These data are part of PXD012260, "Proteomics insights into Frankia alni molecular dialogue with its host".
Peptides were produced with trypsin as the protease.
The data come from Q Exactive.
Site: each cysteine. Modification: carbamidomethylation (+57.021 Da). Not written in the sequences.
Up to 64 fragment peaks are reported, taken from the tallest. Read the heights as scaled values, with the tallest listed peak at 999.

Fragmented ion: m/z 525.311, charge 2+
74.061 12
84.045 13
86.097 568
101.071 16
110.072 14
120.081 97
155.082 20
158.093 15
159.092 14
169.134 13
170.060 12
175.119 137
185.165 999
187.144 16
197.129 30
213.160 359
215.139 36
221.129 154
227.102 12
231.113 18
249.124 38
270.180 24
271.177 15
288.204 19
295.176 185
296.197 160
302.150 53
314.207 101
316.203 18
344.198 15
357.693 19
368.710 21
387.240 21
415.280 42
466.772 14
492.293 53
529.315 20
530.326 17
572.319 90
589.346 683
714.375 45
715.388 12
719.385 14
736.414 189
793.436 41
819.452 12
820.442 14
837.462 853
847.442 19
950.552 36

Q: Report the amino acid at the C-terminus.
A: R, arginine.

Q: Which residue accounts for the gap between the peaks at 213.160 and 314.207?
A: Spacing 101.047 -> threonine (T), residue mass 101.048.

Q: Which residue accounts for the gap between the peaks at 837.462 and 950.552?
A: Measured gap 113.090 versus residue mass 113.084: a match to leucine or isoleucine (L/I).

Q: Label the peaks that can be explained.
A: y1 175.119, y2 288.204, y4 492.293, y5 589.346, y5++ 295.176, y6 736.414, y6++ 368.710, y7 837.462, y8 950.552, b2 213.160, b3 314.207, y1-NH3 158.093, y2-NH3 271.177, y5-NH3 572.319, y6-NH3 719.385, y7-H2O 819.452, y7-NH3 820.442, y8-H2O++ 466.772, b3-H2O 296.197, a2 185.165, int. PG 155.082, int. IT-CO 187.144, int. IT-H2O 197.129, int. IT 215.139, int. TF-CO 221.129, int. TF-H2O 231.113, int. TF 249.124, int. FPG 302.150, imm(T) 74.061, imm(L/I) 86.097, imm(F) 120.081

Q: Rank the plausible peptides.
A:
* VITFPGFLR (near certain, 99%)

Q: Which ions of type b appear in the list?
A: b2 and b3.

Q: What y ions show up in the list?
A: y1, y2, y4, y5, y6, y7 and y8.

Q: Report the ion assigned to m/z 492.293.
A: For m/z 492.293, the assignment is y4: the last 4 residues (GFLR), charge 1+.

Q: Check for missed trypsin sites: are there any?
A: Zero.